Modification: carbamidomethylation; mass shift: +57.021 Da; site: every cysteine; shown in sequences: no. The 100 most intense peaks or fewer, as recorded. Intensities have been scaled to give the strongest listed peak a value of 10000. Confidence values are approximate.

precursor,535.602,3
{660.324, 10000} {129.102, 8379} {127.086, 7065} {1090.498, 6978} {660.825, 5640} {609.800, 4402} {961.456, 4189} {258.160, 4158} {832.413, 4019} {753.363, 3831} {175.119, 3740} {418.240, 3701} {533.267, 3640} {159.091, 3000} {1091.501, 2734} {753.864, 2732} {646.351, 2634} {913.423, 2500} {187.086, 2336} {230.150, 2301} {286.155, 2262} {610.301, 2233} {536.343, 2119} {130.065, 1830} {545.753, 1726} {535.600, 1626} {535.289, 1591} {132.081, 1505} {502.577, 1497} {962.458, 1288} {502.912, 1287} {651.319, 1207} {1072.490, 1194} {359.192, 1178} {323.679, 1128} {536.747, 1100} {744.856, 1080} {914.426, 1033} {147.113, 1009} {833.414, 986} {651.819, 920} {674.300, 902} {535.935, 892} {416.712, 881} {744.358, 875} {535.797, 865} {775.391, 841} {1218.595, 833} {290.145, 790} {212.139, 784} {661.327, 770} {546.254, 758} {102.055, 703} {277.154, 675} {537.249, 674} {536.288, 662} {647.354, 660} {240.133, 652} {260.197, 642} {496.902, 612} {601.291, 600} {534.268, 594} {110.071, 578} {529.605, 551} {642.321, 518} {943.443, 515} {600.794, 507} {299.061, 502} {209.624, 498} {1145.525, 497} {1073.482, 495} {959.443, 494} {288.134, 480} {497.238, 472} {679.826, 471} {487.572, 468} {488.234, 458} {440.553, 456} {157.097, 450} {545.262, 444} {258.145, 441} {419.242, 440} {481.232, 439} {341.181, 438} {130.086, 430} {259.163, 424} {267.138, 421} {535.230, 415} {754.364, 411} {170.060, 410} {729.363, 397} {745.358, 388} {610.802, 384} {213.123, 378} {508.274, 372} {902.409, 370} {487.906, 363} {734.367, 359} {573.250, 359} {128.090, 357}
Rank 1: VWTKEEGELDKDR (prob. 0.99)
PTMs: none; Molecular formula: C69H109N19O25; Calculated monoisotopic mass: 1603.7842 Da; Matched intensity: 70%; Bonds covered: 12 of 12; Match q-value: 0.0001; Source protein: Titin (TTN, Q8WZ42); Protein's organism: Homo sapiens; Measured neutral mass: 1603.784 Da
Fragment annotation: 102.055: imm. E; 159.091: imm. W; 175.119: y1; 209.624: y3++; 212.139: internal-TK-H2O; 230.150: internal-TK; 240.133: internal-KE-H2O; 258.145: internal-KE; 258.160: a2; 259.163: a2 13C; 267.138: y4++; 286.155: b2; 288.134: internal-WT; 290.145: y2; 323.679: y5++; 341.181: internal-TKE-H2O; 359.192: internal-TKE; 416.712: y7++; 418.240: y3; 419.242: y3 13C; 440.553: y11+++; 481.232: y8++; 488.234: internal-TKEE; 502.577: y12+++; 502.912: y12+++ 13C; 533.267: y4; 534.268: y4 13C; 535.600: precursor+++; 535.935: precursor+++ 13C; 545.753: y9++; 546.254: y9++ 13C; 600.794: y10-H2O++; 601.291: y10-NH3++; 609.800: y10++; 610.301: y10++ 13C; 610.802: y10++ 13C2; 646.351: y5; 647.354: y5 13C; 651.319: y11-H2O++; 651.819: y11-H2O++ 13C; 660.324: y11++; 660.825: y11++ 13C; 661.327: y11++ 13C2; 744.358: y12-H2O++; 744.856: y12-NH3++; 745.358: y12-NH3++ 13C; 753.363: y12++; 753.864: y12++ 13C; 754.364: y12++ 13C2; 775.391: y6; 832.413: y7; 833.414: y7 13C; 943.443: y8-H2O; 959.443: b8; 961.456: y8; 962.458: y8 13C; 1072.490: y9-H2O; 1090.498: y9; 1091.501: y9 13C; 1218.595: y10

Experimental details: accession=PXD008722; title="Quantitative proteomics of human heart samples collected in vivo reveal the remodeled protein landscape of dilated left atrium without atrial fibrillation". Sampled organism(s): Homo sapiens. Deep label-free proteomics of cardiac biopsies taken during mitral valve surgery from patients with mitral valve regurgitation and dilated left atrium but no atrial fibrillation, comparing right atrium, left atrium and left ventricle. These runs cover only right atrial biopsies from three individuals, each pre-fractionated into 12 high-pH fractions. Experimental condition: material: right atrium biopsy; clinical group: mitral valve regurgitation; fraction: 12. The sample was digested using trypsin. Spectra from Q Exactive, fragmentation method HCD.